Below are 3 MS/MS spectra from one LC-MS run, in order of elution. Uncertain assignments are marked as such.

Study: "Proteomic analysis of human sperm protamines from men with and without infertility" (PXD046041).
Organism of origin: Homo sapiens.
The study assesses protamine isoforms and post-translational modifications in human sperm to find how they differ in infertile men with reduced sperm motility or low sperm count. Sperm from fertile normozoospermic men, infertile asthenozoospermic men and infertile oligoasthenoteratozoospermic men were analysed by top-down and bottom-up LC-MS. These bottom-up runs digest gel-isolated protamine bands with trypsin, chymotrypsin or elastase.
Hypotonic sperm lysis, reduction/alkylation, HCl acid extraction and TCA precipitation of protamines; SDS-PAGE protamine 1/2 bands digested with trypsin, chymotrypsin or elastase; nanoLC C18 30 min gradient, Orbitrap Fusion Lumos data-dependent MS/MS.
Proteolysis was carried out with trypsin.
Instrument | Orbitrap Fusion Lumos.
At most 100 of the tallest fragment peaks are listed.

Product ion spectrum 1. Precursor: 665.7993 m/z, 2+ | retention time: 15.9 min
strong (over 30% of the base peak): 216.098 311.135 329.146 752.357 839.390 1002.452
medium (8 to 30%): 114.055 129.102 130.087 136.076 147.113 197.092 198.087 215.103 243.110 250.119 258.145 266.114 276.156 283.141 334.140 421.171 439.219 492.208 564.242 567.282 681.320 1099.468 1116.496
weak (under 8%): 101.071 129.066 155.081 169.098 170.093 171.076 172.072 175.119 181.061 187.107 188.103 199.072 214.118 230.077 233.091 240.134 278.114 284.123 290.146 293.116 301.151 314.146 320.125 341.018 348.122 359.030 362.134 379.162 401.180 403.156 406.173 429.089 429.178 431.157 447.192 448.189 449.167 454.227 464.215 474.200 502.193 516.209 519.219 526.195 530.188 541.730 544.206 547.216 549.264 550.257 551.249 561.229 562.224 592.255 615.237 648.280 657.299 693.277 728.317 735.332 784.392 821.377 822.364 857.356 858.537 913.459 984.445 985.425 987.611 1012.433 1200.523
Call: (ac)-ATNYSANQYEK
ID confidence: confident
Observed mass: 1329.584 Da
Residues the ladder does not order: none
Fragment annotation:
839.39  y7
216.10  internal TN
752.36  y6
311.14  b3-H2O
1002.45  y8
329.15  b3
439.22  y3
197.09  b2-H2O
681.32  y5
147.11  y1
136.08  imm(Y)
215.10  b2
198.09  internal TN-H2O
250.12  internal NY-CO
114.06  b1
492.21  b4
276.16  y2
258.15  y2-H2O
421.17  internal QYE
129.10  y1-H2O
567.28  y4
130.09  y1-NH3
1116.50  y9
1099.47  y9-NH3
243.11  internal NQ
550.26  y4-NH3
401.18  internal SANQ
822.36  y7-NH3
735.33  y6-NH3
1200.52  y10-NH3
985.43  y8-NH3
314.15  internal ANQ
278.11  internal NY
464.22  a4
984.45  y8-H2O
379.16  internal TNY
406.17  internal NQY
821.38  y7-H2O
188.10  internal TN-CO
101.07  imm(Q)
549.26  y4-H2O
561.23  b5-H2O
301.15  a3
474.20  b4-H2O
187.11  a2

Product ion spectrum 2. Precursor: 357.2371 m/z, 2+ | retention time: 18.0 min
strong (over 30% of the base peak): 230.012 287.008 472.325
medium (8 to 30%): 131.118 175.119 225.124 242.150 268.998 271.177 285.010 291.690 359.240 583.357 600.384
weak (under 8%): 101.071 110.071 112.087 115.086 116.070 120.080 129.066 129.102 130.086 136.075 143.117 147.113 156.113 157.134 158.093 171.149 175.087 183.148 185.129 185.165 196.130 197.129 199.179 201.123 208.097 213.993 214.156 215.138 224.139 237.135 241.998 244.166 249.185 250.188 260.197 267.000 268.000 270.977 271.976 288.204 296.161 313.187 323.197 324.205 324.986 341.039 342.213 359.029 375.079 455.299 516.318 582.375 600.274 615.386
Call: IGAAILR
ID confidence: likely
Observed mass: 712.460 Da
Fragment annotation:
472.33  y4
175.12  y1
583.36  y6-NH3
600.38  y6
242.15  b3
271.18  y2-NH3
288.20  y2
158.09  y1-NH3
214.16  a3
455.30  y4-NH3
112.09  imm(R-NH3)
313.19  b4
143.12  a2
224.14  b3-H2O

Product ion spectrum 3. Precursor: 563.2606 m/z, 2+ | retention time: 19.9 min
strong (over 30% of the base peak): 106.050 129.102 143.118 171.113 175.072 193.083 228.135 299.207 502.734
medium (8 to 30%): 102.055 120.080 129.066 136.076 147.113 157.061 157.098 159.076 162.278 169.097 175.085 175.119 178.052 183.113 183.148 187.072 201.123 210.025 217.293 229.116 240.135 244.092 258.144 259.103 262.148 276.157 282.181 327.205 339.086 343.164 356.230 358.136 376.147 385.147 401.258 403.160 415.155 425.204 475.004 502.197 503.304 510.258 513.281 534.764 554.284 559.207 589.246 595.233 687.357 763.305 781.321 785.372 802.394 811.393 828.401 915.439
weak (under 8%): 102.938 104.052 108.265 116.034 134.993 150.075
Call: no reliable match
Observed mass: 1124.507 Da